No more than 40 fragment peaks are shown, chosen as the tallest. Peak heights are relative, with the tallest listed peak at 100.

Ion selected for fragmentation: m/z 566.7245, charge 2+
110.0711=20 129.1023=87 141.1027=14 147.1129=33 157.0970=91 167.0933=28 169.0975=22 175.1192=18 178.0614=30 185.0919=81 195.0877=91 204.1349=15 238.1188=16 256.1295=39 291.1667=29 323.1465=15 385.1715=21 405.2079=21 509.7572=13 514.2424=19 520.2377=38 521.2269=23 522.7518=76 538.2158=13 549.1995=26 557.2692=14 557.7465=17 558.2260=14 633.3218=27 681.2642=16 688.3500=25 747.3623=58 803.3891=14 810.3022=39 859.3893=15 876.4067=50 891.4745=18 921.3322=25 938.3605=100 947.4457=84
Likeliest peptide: GHQEC[Carbamidomethyl]WC[Carbamidomethyl]R [0.99]
Formula: C45H65N17O14S2; Precursor error: +0.5 ppm; Matched intensity: 28%; Cleavages seen: 6 of 7; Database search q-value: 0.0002; Measured neutral mass: 1131.434 Da
Explained peaks:
110.0711=20[imm H] 129.1023=87[?] 141.1027=14[?] 147.1129=33[?] 157.0970=91[?] 167.0933=28[a2+] 169.0975=22[?] 175.1192=18[y1+] 178.0614=30[?] 185.0919=81[?] 195.0877=91[b2+] 204.1349=15[?] 238.1188=16[?] 256.1295=39[?] 291.1667=29[?] 323.1465=15[b3+] 385.1715=21[?] 405.2079=21[?] 509.7572=13[?] 514.2424=19[?] 520.2377=38[?] 521.2269=23[y3+] 522.7518=76[?] 538.2158=13[y7++] 549.1995=26[?] 557.2692=14[?] 557.7465=17[?] 558.2260=14[?] 633.3218=27[?] 681.2642=16[y4+] 688.3500=25[?] 747.3623=58[?] 803.3891=14[?] 810.3022=39[y5+] 859.3893=15[?] 876.4067=50[?] 891.4745=18[?] 921.3322=25[y6-NH3+] 938.3605=100[y6+] 947.4457=84[?]

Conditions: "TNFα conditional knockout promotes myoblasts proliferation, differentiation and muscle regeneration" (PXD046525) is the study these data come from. The sample originates from Mus musculus. Sample conditions: material: primary myoblasts; genotype: floxed control (Tnf flox); time: 2 days differentiation; extract: cytoplasmic protein fraction. The sample was digested using trypsin. Run on Orbitrap Exploris 480, fragmented with HCD.